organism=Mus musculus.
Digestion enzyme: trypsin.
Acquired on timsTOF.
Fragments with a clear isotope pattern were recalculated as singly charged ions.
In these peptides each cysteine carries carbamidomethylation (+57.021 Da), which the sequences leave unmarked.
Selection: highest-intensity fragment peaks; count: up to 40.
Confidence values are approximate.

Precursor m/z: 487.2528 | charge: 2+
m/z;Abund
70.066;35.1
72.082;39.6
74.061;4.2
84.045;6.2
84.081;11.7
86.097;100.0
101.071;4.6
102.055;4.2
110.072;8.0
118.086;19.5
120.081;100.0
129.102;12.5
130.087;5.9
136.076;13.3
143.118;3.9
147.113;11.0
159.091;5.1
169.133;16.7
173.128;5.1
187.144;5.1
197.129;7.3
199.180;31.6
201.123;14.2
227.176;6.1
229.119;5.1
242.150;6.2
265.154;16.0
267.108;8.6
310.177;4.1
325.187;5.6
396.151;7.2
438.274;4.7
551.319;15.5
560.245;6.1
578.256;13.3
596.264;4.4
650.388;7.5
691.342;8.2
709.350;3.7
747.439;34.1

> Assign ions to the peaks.
86.097 -> L/I immonium, 120.081 -> F immonium, 72.082 -> V immonium, 118.086 -> y1, 265.154 -> y2, 201.123 -> VT internal, 578.256 -> b5-H2O, 267.108 -> b2, 691.342 -> b6-H2O, 110.072 -> H immonium, 396.151 -> b3, 84.045 -> E-H2O immonium, 229.119 -> EV internal, 173.128 -> VT-CO internal, 596.264 -> b5, 102.055 -> a1, 74.061 -> T immonium, 709.350 -> b6

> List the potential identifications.
EHEVTIFV (confident)

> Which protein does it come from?
ATP-citrate synthase (Acly, Q91V92), residues 370 to 377.

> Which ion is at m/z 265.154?
Identity of m/z 265.154: y2 - the last 2 residues (FV), charge 1+.